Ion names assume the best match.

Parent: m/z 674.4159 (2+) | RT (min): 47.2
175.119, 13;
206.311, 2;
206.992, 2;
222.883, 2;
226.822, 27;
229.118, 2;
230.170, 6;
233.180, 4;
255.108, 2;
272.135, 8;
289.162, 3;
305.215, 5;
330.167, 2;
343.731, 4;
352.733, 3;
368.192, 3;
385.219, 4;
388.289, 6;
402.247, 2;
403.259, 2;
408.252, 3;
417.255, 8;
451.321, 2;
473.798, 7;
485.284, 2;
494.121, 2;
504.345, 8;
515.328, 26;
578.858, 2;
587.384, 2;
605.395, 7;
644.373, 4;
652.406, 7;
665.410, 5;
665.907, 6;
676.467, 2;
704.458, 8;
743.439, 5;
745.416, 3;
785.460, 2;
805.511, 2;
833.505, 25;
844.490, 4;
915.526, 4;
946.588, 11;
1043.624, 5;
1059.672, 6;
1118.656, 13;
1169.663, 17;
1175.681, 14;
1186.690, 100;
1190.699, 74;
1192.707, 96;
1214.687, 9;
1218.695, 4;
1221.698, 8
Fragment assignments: 175.119: y1 +R; 289.162: y2 +N; 402.247: y3 +L; 515.328: y4 +L; 644.373: y5 +E; 743.439: y6 +V; 844.490: y7 +T; 915.526: y8 +A; 504.345: b2 +K[TMTpro]A; 605.395: b3 +T; 704.458: b4 +V; 352.733: b4^2+; 833.505: b5 +E; 417.255: b5^2+; 946.588: b6 +L; 473.798: b6^2+; 1059.672: b7 +L; 272.135: y2-NH3; 385.219: y3-NH3; 587.384: b3-H2O; 343.731: b4-H2O^2+; 408.252: b5-H2O^2+; 676.467: a4; 805.511: a5; 665.410: parent-H2O^2+; 665.907: parent-NH3^2+; 330.167: int(TVE); 305.215: intact tag
Matches:
* K[TMTpro]ATVELLNR	tentative
* [TMTpro]-KATVELLNR	tentative
Neutral mass: 1346.817 Da

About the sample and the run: Digestion of the proteins employed trypsin. The instrument used was Orbitrap Fusion Lumos.